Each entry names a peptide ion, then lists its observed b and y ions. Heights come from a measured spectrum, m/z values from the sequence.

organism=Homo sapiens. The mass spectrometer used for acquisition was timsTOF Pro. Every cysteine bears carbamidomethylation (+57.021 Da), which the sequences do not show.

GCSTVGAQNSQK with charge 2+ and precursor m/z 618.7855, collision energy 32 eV
362.20	100	y3
476.25	79	y4
604.30	48	y5
675.34	44	y6
732.36	64	y7
831.43	88	y8
932.48	64	y9
1019.51	80	y10

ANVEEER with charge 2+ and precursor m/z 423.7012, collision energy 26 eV
304.16	62	y2
414.20	82	b4
433.20	96	y3
562.25	65	y4
661.32	100	y5
775.36	96	y6

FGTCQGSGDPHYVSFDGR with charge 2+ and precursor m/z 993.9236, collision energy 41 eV
581.27	43	y5
594.23	55	b5
680.34	57	y6
843.40	56	y7
910.34	55	b9
980.46	24	y8
1077.51	100	y9
1144.45	55	b11
1192.54	49	y10
1307.51	7	b12
1336.59	62	y12
1393.61	37	y13
1406.58	6	b13
1521.67	41	y14

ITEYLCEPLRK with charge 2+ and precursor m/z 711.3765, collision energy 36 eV
513.35	23	y4
642.39	50	y5
780.36	88	b6
802.42	72	y6
915.51	100	y7
1078.57	26	y8
1207.61	45	y9

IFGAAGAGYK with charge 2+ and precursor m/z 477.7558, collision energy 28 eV
367.20	89	y3
389.22	19	b4
438.23	45	y4
495.26	58	y5
566.29	68	y6
637.33	54	y7
694.35	75	y8
841.42	100	y9

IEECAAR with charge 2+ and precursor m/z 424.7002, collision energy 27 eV
243.13	37	b2
246.16	14	y2
317.19	28	y3
477.22	36	y4
606.27	100	y5
735.31	20	y6

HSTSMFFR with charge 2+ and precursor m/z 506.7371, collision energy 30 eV
469.26	62	y3
687.33	100	y5
691.29	25	b6
788.38	71	y6
875.41	64	y7

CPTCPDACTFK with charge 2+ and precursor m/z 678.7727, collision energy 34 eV
359.14	46	b3
395.23	100	y3
555.26	84	y4
838.38	89	y7
998.41	58	y8
1099.45	55	y9

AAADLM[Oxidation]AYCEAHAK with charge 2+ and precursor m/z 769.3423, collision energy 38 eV
329.15	58	b4
426.25	71	y4
442.23	63	b5
555.29	50	y5
589.27	40	b6
715.32	34	y6
823.37	76	b8
878.38	100	y7
949.42	90	y8
1096.46	47	y9
1209.54	53	y10
1324.57	36	y11
1391.57	7	b13

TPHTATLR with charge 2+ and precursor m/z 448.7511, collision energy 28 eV
437.21	16	b4
460.29	52	y4
508.25	51	b5
561.34	100	y5
698.39	100	y6
722.38	55	b7

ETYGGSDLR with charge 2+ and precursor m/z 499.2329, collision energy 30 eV
288.20	36	y2
490.26	22	y4
547.28	24	y5
604.30	96	y6
767.37	100	y7
868.42	31	y8

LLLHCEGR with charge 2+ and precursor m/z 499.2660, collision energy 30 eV
227.18	27	b2
232.14	40	y2
361.18	39	y3
477.32	30	b4
521.21	69	y4
658.27	100	y5
766.39	3	b6
771.36	80	y6
884.44	25	y7

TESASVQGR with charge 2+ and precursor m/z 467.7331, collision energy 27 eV
232.14	38	y2
360.20	29	y3
459.27	59	y4
546.30	71	y5
617.34	50	y6
703.33	81	b7
704.37	100	y7
833.41	67	y8

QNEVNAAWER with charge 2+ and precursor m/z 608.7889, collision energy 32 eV
304.16	52	y2
372.15	75	b3
471.22	82	b4
490.24	40	y3
561.28	40	y4
585.26	32	b5
632.32	100	y5
746.36	89	y6
845.43	56	y7
913.42	56	b8
974.47	57	y8
1088.51	79	y9